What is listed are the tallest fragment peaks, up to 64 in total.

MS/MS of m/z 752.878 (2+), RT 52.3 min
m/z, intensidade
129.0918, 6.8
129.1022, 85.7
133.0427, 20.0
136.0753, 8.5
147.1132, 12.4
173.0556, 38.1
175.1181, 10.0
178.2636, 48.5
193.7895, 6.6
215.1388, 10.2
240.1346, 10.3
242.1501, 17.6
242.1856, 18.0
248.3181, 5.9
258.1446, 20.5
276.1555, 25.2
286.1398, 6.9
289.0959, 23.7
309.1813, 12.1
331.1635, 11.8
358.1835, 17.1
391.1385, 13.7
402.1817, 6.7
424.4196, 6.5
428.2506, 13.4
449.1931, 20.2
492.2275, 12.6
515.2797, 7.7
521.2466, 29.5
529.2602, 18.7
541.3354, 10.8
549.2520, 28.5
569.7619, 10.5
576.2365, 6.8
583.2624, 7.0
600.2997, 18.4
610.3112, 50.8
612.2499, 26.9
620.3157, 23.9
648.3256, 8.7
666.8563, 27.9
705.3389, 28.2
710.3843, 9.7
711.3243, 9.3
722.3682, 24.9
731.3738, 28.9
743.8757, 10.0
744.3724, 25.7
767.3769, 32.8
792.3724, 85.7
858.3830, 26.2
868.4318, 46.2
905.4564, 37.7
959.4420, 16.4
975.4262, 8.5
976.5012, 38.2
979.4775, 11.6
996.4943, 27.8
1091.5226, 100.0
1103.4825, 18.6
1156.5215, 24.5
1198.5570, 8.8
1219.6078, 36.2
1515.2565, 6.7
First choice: (+43.01)-EIKDAISGVGTDEK
Estimated probability: 90%
Explained intensity: 54% | Bond coverage: 12 of 13 | Observed mass: 1503.741 Da
Fragment ions:
ion	m/z
y1-H2O	129.1022
y1	147.1132
b1	173.0556
int IK	242.1856
a2	258.1446
y2	276.1555
b2	286.1398
int IKDA	428.2506
y4	492.2275
b4	529.2602
y5	549.2520
b5	600.2997
y12 2+	610.3112
y6	648.3256
y13 2+	666.8563
y7	705.3389
precursor-H2O 2+	743.8757
precursor-NH3 2+	744.3724
y8	792.3724
y9	905.4564
y10	976.5012
b10-NH3	996.4943
y11	1091.5226
y12	1219.6078

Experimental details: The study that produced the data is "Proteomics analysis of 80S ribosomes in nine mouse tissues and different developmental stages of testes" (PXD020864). The sample was obtained from Mus musculus. The peptides result from digestion with trypsin. MS2 spectra: HCD, acquired on Orbitrap Fusion Lumos.